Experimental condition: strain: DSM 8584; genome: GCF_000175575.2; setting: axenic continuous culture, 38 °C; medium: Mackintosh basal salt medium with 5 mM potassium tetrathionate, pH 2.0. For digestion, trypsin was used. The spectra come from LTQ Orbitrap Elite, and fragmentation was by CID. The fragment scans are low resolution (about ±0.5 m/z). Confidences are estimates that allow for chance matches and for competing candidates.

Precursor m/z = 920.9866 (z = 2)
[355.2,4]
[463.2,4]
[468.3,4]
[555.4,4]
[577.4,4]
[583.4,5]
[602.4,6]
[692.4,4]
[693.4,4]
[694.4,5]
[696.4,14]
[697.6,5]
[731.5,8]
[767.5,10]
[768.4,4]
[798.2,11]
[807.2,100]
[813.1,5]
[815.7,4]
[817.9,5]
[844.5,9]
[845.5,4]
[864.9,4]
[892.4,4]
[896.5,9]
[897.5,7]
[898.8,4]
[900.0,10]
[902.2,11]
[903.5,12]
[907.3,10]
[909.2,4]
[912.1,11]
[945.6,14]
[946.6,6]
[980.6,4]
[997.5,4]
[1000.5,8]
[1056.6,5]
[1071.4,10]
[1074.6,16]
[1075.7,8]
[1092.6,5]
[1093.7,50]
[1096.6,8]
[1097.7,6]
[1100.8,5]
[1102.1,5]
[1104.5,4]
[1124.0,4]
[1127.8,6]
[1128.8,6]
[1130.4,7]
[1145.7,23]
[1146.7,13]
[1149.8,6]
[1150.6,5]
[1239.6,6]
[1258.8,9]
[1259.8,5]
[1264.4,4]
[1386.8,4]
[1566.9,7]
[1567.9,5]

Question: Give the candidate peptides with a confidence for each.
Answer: IDPEQLAETLEDLVAGK
Probability: 99%

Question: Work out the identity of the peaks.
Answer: 602.4 -> y6, 731.5 -> y7, 844.5 -> y8, 945.6 -> y9, 1074.6 -> y10, 1145.7 -> y11, 1258.8 -> y12, 1386.8 -> y13, 807.2 -> y15(2+), 583.4 -> b5, 696.4 -> b6, 767.5 -> b7, 896.5 -> b8, 997.5 -> b9, 1239.6 -> b11, 1566.9 -> b14, 1056.6 -> y10-H2O, 1127.8 -> y11-H2O, 798.2 -> y15-H2O(2+), 980.6 -> b9-NH3, 1092.6 -> b10-H2O, 1093.7 -> b10-NH3, 555.4 -> a5, 912.1 -> precursor-H2O(2+), 768.4 -> b7+i, 845.5 -> y8+i, 946.6 -> y9+i, 1075.7 -> y10+i, 1146.7 -> y11+i, 1259.8 -> y12+i, 1567.9 -> b14+i

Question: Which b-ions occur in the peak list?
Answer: b5, b6, b7, b8, b9, b11 and b14.

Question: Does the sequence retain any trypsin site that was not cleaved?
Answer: Missed sites: 0.

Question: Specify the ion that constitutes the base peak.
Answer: The ion at m/z 807.2 is y15(2+), corresponding to the last 15 residues (PEQLAETLEDLVAGK), charge 2+.